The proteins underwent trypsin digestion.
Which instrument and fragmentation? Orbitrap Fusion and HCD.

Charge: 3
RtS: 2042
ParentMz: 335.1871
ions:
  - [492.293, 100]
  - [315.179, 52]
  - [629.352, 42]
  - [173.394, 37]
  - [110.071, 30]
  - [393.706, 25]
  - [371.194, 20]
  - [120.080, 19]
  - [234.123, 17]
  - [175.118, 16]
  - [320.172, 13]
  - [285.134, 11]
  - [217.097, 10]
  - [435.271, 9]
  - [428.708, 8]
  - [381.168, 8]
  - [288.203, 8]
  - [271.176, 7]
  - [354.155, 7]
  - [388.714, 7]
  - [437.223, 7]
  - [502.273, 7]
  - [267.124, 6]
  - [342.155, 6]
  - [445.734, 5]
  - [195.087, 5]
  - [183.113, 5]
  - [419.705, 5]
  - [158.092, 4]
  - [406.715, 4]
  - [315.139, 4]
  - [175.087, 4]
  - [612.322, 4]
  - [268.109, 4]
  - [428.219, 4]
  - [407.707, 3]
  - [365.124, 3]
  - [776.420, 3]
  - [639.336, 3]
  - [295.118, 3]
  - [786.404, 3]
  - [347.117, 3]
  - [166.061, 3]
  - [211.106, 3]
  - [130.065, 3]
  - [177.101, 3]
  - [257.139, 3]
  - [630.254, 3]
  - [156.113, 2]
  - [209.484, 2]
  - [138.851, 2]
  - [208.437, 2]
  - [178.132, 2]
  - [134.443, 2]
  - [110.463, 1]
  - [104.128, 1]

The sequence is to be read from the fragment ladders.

For the precursor at m/z 335.1871 in charge state 3+, the neutral mass is 1002.539 Da.

y ions read from the C-terminal end; the starting point is water plus a proton (19.018):
y1 175.118: +156.100 = R
y2 288.203: +113.085 = L/I
y3 435.271: +147.068 = F
y4 492.293: +57.022 = G
y5 629.352: +137.059 = H
y6 776.420: +147.068 = F
What is left from the last y ion to MH+: 227.13 = tentatively A + R, or L/I + N, or Q + V, order unknown

These singly charged ions give only part of the sequence: [gap 227.13]FHGFLR. Mass does not tell L from I, so L stands for either.

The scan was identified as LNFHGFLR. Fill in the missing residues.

- LN: calculated 227.127, observed 227.13
Calculated mass 1002.540 Da; observed 1002.539 Da.

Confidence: 99%
Fragment matches: 110.071 = immonium H | 120.080 = immonium F | 158.092 = y1-17 | 175.118 = y1 | 195.087 = internal HG | 211.106 = b2-17 | 257.139 = internal FH-28 | 271.176 = y2-17 | 285.134 = internal FH | 288.203 = y2 | 315.179 = y5^2 | 342.155 = internal FHG | 388.714 = y6^2 | 435.271 = y3 | 437.223 = y7-17^2 | 445.734 = y7^2 | 492.293 = y4 | 612.322 = y5-17 | 629.352 = y5 | 776.420 = y6